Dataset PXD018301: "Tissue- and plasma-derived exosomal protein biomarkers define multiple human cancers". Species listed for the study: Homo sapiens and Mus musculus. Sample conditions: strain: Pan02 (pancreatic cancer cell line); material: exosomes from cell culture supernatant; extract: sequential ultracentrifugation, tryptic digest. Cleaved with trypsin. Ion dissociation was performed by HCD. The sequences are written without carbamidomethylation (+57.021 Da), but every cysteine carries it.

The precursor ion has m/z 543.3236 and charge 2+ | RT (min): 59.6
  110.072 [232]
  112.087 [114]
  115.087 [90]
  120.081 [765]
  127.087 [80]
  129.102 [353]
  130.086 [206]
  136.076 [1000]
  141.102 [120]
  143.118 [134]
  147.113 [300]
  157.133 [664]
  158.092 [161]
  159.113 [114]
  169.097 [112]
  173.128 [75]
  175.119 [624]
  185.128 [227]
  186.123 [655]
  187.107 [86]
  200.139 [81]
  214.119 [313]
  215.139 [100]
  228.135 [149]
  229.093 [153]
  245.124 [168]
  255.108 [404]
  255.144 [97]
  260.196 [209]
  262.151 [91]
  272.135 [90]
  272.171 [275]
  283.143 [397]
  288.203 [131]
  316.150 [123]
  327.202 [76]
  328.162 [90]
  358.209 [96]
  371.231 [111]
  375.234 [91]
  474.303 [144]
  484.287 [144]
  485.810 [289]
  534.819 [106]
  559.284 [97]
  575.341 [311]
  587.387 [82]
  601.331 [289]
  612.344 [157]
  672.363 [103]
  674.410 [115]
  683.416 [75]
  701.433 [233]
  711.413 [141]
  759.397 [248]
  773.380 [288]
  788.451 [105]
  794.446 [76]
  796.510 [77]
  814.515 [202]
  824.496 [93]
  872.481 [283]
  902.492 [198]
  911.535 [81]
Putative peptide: DRINIVLSR (very likely, 90%) / DRINLVLSR (long shot, 5%)
Molecular formula: C46H84N16O14 | Explained intensity: 26% | Bond coverage: 8 of 8 | Observed mass: 1084.633 Da | Order taken from the database: none
Fragment ions for the first candidate:
  110.072 [232] "unknown"
  112.087 [114] "imm(R-NH3)"
  115.087 [90] "unknown"
  120.081 [765] "unknown"
  127.087 [80] "unknown"
  129.102 [353] "unknown"
  130.086 [206] "unknown"
  136.076 [1000] "unknown"
  141.102 [120] "unknown"
  143.118 [134] "unknown"
  147.113 [300] "unknown"
  157.133 [664] "unknown"
  158.092 [161] "y1-NH3"
  159.113 [114] "unknown"
  169.097 [112] "unknown"
  173.128 [75] "unknown"
  175.119 [624] "y1"
  185.128 [227] "unknown"
  186.123 [655] "unknown"
  187.107 [86] "unknown"
  200.139 [81] "unknown"
  214.119 [313] "unknown"
  215.139 [100] "unknown"
  228.135 [149] "unknown"
  229.093 [153] "unknown"
  245.124 [168] "y2-NH3"
  255.108 [404] "b2-NH3"
  255.144 [97] "unknown"
  260.196 [209] "unknown"
  262.151 [91] "y2"
  272.135 [90] "b2"
  272.171 [275] "unknown"
  283.143 [397] "unknown"
  288.203 [131] "unknown"
  316.150 [123] "unknown"
  327.202 [76] "internal NIV"
  328.162 [90] "unknown"
  358.209 [96] "y3-NH3"
  371.231 [111] "unknown"
  375.234 [91] "y3"
  474.303 [144] "y4"
  484.287 [144] "unknown"
  485.810 [289] "y8^2"
  534.819 [106] "unknown"
  559.284 [97] "unknown"
  575.341 [311] "unknown"
  587.387 [82] "y5"
  601.331 [289] "unknown"
  612.344 [157] "b5"
  672.363 [103] "unknown"
  674.410 [115] "unknown"
  683.416 [75] "y6-H2O"
  701.433 [233] "y6"
  711.413 [141] "b6"
  759.397 [248] "unknown"
  773.380 [288] "unknown"
  788.451 [105] "unknown"
  794.446 [76] "unknown"
  796.510 [77] "y7-H2O"
  814.515 [202] "y7"
  824.496 [93] "b7"
  872.481 [283] "unknown"
  902.492 [198] "unknown"
  911.535 [81] "b8"